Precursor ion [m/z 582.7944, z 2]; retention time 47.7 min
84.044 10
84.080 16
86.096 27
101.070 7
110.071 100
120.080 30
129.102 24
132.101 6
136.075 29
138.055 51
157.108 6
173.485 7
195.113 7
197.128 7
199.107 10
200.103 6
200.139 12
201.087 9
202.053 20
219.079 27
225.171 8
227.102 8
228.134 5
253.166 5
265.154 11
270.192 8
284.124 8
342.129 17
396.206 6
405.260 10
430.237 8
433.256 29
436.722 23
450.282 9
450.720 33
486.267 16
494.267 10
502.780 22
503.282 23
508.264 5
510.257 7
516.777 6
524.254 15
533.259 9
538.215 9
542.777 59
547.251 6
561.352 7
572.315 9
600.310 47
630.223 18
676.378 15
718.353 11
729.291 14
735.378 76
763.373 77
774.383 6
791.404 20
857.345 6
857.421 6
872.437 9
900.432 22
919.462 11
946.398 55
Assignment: RSLENYHFV
Certainty: 0.98
Other contenders: none close
Mods: none
Calculated mass: 1163.5724 Da
Precursor mass error: +1.6 ppm
Share of listed intensity explained: 43%
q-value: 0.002
Precursor neutral mass: 1163.574 Da
Stretches of unproven order: R1-E4
Peak assignments:
84.044 10 imm(E-H2O)
84.080 16 unassigned
86.096 27 imm(L/I)
101.070 7 unassigned
110.071 100 imm(H)
120.080 30 imm(F)
129.102 24 unassigned
132.101 6 unassigned
136.075 29 imm(Y)
138.055 51 unassigned
157.108 6 unassigned
173.485 7 unassigned
195.113 7 unassigned
197.128 7 unassigned
199.107 10 unassigned
200.103 6 unassigned
200.139 12 unassigned
201.087 9 unassigned
202.053 20 unassigned
219.079 27 unassigned
225.171 8 unassigned
227.102 8 unassigned
228.134 5 unassigned
253.166 5 unassigned
265.154 11 y2
270.192 8 unassigned
284.124 8 unassigned
342.129 17 unassigned
396.206 6 unassigned
405.260 10 unassigned
430.237 8 unassigned
433.256 29 unassigned
436.722 23 unassigned
450.282 9 unassigned
450.720 33 b7++
486.267 16 b4
494.267 10 unassigned
502.780 22 unassigned
503.282 23 unassigned
508.264 5 unassigned
510.257 7 unassigned
516.777 6 unassigned
524.254 15 b8++
533.259 9 unassigned
538.215 9 unassigned
542.777 59 unassigned
547.251 6 unassigned
561.352 7 unassigned
572.315 9 a5
600.310 47 b5
630.223 18 unassigned
676.378 15 unassigned
718.353 11 unassigned
729.291 14 unassigned
735.378 76 a6
763.373 77 b6
774.383 6 unassigned
791.404 20 unassigned
857.345 6 unassigned
857.421 6 unassigned
872.437 9 a7
900.432 22 b7
919.462 11 unassigned
946.398 55 unassigned
Probable co-eluting peptide: RLYKDDQLL, 2+, precursor 582.33. Ions: 132.10: y1, 270.19: b2, 433.26: b3, 561.35: b4, 676.38: b5, 791.40: b6, 919.46: b7

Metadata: The sample originates from Homo sapiens. The sample: run type: fraction series; strain: SK-N-MC expressing HLA-A*02:01; material: cells; health: Ewing sarcoma; treatment: interferon gamma; dose: 100 IU/mL; time: 24 h; extract: HLA class I peptides (bb7.2 immunoprecipitation); fraction: 9. Which protease was used? None; the peptides were measured undigested. MS/MS on Orbitrap Fusion, fragmentation by HCD.